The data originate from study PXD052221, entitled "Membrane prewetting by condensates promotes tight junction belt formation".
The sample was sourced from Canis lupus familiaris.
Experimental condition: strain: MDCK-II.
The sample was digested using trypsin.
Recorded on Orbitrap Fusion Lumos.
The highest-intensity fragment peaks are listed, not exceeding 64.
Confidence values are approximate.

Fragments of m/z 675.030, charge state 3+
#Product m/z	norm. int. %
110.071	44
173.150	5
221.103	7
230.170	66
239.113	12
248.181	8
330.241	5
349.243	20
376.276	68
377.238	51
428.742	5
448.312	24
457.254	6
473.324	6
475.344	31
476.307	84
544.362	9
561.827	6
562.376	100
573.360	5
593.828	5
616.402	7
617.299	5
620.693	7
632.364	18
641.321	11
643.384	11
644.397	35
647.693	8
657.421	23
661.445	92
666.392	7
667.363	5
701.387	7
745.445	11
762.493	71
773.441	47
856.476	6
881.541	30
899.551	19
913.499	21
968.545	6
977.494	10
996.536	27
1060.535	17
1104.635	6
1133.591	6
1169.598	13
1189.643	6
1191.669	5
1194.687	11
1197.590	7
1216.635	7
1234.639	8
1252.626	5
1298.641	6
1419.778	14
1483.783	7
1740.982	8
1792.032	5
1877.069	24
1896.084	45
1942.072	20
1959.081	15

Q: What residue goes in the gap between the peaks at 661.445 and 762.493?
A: Difference 101.048, in line with threonine (T) (residue mass 101.048).

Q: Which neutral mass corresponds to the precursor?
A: From (m/z − 1.00728) × 3 we get 2022.068 Da.

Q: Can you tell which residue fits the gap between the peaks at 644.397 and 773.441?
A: Subtraction gives 129.044, which matches the residue mass of glutamate (E) (129.043).

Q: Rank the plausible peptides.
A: (tmt)-FVPAEM(ox)GM(ox)HTVSVK(tmt) (prob. 99%)

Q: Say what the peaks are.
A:
| m/z | ion |
|---|---|
| 110.07 | imm H |
| 221.10 | internal HT-H2O |
| 230.17 | cleaved tag |
| 239.11 | internal HT |
| 349.24 | a1 |
| 376.28 | y1 |
| 377.24 | b1 |
| 448.31 | a2 |
| 475.34 | y2 |
| 476.31 | b2 |
| 544.36 | y3-H2O |
| 562.38 | y3 |
| 573.36 | b3 |
| 616.40 | a4 |
| 644.40 | b4 |
| 661.45 | y4 |
| 745.45 | a5 |
| 762.49 | y5 |
| 773.44 | b5 |
| 856.48 | b6-CH4SO |
| 881.54 | y6-H2O |
| 899.55 | y6 |
| 913.50 | b7-CH4SO |
| 977.49 | b7 |
| 1060.54 | b8-CH4SO |
| 1197.59 | b9-CH4SO |
| 1298.64 | b10-CH4SO |
| 1483.78 | y12-CH4SO |

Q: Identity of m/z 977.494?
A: m/z 977.494 is due to b7, that is, the first 7 residues (FVPAEMG), charge 1+.